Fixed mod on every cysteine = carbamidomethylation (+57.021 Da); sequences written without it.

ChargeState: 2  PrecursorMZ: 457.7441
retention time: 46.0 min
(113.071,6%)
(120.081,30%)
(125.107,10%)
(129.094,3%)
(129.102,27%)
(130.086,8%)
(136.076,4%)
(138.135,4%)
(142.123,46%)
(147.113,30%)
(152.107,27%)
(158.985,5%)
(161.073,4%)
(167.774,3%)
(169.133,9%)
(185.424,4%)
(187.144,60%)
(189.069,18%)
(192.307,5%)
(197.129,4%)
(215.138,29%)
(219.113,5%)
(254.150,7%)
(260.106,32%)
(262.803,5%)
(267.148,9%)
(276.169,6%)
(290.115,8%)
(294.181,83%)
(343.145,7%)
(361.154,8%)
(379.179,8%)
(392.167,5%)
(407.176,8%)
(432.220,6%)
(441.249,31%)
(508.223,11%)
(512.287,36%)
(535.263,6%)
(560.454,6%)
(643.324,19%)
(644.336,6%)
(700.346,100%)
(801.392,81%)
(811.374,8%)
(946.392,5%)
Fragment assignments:
147.113: y1 +K
294.181: y2 +F
441.249: y3 +F
512.287: y4 +A
643.324: y5 +M
700.346: y6 +G
801.392: y7 +T
215.138: b2 +LT
129.102: y1-18
130.086: y1-17
276.169: y2-18
197.129: b2-18
254.150: b3-18
187.144: a2
161.073: internal GM-28
189.069: internal GM
219.113: internal AF
260.106: internal GMA
290.115: internal TGM
361.154: internal TGMA
407.176: internal GMAF
120.081: F immonium
Plausible peptides:
1. LTGMAFFK (0.99)
Mods: none
Chemical formula: C44H67N9O10S
Monoisotopic mass: 913.4732 Da
Precursor mass error: +0.5 ppm
Share of listed intensity explained: 75%
Bond coverage: 7 of 7
Protein: CCR4-NOT transcription complex subunit 7 (CNOT7, Q9UIV1)
Location: 233-240

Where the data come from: The biological source of the sample is Homo sapiens. Method used for fragmentation: HCD.